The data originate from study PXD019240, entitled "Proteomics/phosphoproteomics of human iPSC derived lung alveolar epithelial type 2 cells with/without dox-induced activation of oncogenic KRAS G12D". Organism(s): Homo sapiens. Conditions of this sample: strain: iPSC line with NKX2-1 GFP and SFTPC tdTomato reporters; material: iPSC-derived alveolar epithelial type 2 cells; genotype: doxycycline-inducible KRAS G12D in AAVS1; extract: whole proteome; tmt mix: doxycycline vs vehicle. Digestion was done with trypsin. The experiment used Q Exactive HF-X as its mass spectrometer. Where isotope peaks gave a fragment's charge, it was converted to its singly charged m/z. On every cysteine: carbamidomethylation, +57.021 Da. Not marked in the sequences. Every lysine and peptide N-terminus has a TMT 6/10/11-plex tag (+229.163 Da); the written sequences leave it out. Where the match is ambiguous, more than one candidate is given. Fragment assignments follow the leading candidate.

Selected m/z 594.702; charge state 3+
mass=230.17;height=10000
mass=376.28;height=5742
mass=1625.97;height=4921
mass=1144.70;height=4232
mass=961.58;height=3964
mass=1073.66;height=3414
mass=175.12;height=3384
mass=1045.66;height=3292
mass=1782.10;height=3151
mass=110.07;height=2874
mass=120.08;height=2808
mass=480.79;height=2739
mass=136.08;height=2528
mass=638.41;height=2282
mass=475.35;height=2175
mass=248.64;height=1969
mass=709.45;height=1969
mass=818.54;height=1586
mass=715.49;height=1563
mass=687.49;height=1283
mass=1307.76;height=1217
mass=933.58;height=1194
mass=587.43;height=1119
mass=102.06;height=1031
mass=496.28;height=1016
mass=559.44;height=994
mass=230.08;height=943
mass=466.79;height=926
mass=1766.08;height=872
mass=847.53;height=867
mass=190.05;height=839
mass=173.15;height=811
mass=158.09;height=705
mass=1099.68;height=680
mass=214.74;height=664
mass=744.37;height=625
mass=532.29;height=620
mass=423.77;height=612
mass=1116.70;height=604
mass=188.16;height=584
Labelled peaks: 376.28 = y1 +K, 475.35 = y2 +V, 638.41 = y3 +Y, 709.45 = y4 +A, 587.43 = b1 +K, 715.49 = b2 +Q, 423.77 = b3^2 +M, 480.79 = b4^2 +N, 1073.66 = b5 +L, 1144.70 = b6 +A, 1307.76 = b7 +Y, 559.44 = a1, 687.49 = a2, 818.54 = a3, 1045.66 = a5, 1116.70 = a6, 1782.10 = precursor, 136.08 = immonium Y, 230.17 = whole tag
First choice: KQMNLAYVK
Match confidence: confident, 99%
Modified residues: only the fixed ones | Elemental formula: C73[13C]12H143N16[15N]3O19S | Monoisotopic mass: 1781.0842 Da | Explained intensity: 61% | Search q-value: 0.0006 | Organism: Homo sapiens